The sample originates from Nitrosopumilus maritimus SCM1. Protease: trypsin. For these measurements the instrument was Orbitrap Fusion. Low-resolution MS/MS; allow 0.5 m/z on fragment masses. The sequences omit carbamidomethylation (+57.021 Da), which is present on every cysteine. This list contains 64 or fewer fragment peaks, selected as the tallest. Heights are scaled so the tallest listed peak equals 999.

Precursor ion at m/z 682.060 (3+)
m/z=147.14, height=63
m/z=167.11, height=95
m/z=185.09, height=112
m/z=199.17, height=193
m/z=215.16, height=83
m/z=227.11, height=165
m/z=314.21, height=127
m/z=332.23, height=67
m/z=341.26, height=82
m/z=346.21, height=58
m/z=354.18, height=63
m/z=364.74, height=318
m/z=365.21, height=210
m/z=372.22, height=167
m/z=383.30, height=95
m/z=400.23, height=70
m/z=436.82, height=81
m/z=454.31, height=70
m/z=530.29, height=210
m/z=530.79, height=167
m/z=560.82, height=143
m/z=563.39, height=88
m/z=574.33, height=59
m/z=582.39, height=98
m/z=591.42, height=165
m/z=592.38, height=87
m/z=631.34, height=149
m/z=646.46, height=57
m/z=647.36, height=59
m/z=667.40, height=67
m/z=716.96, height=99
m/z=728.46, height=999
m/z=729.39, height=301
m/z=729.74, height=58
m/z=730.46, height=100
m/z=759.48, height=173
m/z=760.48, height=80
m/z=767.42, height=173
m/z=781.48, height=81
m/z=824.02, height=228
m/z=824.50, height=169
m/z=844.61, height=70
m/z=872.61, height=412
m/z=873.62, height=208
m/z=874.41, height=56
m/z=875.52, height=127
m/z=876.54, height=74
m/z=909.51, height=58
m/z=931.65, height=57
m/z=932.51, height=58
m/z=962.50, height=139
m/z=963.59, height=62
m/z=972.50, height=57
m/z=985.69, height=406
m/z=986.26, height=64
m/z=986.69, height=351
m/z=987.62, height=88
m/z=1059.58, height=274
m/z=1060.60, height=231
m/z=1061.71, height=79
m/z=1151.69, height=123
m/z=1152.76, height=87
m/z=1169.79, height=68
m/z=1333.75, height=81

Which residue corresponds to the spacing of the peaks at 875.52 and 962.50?
A residue mass of 87.03, that of serine (S), matches the observed gap of 86.98.

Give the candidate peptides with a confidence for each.
IINIHPALLPSFPGLDAQK - 0.99

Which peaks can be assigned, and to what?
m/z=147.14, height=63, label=y1
m/z=167.11, height=95, label=none
m/z=185.09, height=112, label=none
m/z=199.17, height=193, label=a2
m/z=215.16, height=83, label=none
m/z=227.11, height=165, label=b2
m/z=314.21, height=127, label=none
m/z=332.23, height=67, label=none
m/z=341.26, height=82, label=b3
m/z=346.21, height=58, label=y3
m/z=354.18, height=63, label=none
m/z=364.74, height=318, label=y7^2
m/z=365.21, height=210, label=none
m/z=372.22, height=167, label=none
m/z=383.30, height=95, label=none
m/z=400.23, height=70, label=none
m/z=436.82, height=81, label=b8^2
m/z=454.31, height=70, label=b4
m/z=530.29, height=210, label=y10^2
m/z=530.79, height=167, label=none
m/z=560.82, height=143, label=none
m/z=563.39, height=88, label=a5
m/z=574.33, height=59, label=none
m/z=582.39, height=98, label=none
m/z=591.42, height=165, label=b5
m/z=592.38, height=87, label=none
m/z=631.34, height=149, label=y6
m/z=646.46, height=57, label=none
m/z=647.36, height=59, label=none
m/z=667.40, height=67, label=none
m/z=716.96, height=99, label=none
m/z=728.46, height=999, label=y7
m/z=729.39, height=301, label=y7 13C
m/z=729.74, height=58, label=none
m/z=730.46, height=100, label=none
m/z=759.48, height=173, label=b7
m/z=760.48, height=80, label=b7 13C
m/z=767.42, height=173, label=none
m/z=781.48, height=81, label=none
m/z=824.02, height=228, label=none
m/z=824.50, height=169, label=none
m/z=844.61, height=70, label=a8
m/z=872.61, height=412, label=b8
m/z=873.62, height=208, label=b8 13C
m/z=874.41, height=56, label=none
m/z=875.52, height=127, label=y8
m/z=876.54, height=74, label=none
m/z=909.51, height=58, label=y17^2
m/z=931.65, height=57, label=none
m/z=932.51, height=58, label=none
m/z=962.50, height=139, label=y9
m/z=963.59, height=62, label=y9 13C
m/z=972.50, height=57, label=none
m/z=985.69, height=406, label=b9
m/z=986.26, height=64, label=none
m/z=986.69, height=351, label=none
m/z=987.62, height=88, label=none
m/z=1059.58, height=274, label=y10
m/z=1060.60, height=231, label=y10 13C
m/z=1061.71, height=79, label=none
m/z=1151.69, height=123, label=b11-18
m/z=1152.76, height=87, label=b11-18 13C
m/z=1169.79, height=68, label=b11
m/z=1333.75, height=81, label=none

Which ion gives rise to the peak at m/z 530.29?
The peak at m/z 530.29 belongs to y10^2, i.e. the last 10 residues (PSFPGLDAQK), charge 2+.